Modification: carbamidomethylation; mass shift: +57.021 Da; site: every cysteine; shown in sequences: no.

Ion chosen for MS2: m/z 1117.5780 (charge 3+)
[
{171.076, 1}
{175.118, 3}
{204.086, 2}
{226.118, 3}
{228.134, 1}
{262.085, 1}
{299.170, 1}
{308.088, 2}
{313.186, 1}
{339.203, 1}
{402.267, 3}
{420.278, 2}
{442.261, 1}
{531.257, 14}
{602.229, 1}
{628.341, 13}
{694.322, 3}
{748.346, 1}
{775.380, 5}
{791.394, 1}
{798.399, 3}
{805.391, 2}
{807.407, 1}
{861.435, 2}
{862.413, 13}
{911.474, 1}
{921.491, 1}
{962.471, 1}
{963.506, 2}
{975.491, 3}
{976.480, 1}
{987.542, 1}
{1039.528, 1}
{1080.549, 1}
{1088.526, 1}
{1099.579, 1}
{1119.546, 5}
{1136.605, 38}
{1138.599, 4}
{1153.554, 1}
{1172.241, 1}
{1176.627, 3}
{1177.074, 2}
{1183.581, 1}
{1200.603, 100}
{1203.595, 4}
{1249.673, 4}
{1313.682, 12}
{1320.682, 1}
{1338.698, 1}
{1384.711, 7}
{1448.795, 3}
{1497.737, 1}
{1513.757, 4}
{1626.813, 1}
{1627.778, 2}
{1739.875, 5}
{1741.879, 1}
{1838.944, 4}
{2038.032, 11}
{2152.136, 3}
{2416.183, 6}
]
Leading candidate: CTATNAAGTTQSHVLLLVQALPQISM(ox)PQEVR (0.90)
Molecular formula: C142H240N42O47S2
Mass error: -0.0 ppm
Bonds covered: 11 of 30
Neutral mass: 3349.712 Da
Fragment assignments:
y1+: 175.118
internal-PQ: 226.118
internal-VQ: 228.134
b2+: 262.085
internal-VQA: 299.170
internal-QAL: 313.186
internal-LPQ: 339.203
b6-NH3+: 602.229
y5+: 628.341
b15-H2O++: 748.346
y6+: 775.380
b16-NH3++: 805.391
b17-H2O++: 861.435
y7+: 862.413
y8+: 975.491
y10-CH4SO+: 1136.605
y10-NH3+: 1183.581
y10+: 1200.603
y11+: 1313.682
y12+: 1384.711
b17+: 1739.875
b18+: 1838.944
b20+: 2038.032

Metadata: The sample was prepared from Homo sapiens. The digest was prepared with trypsin. Measurements were performed with Q Exactive as the instrument.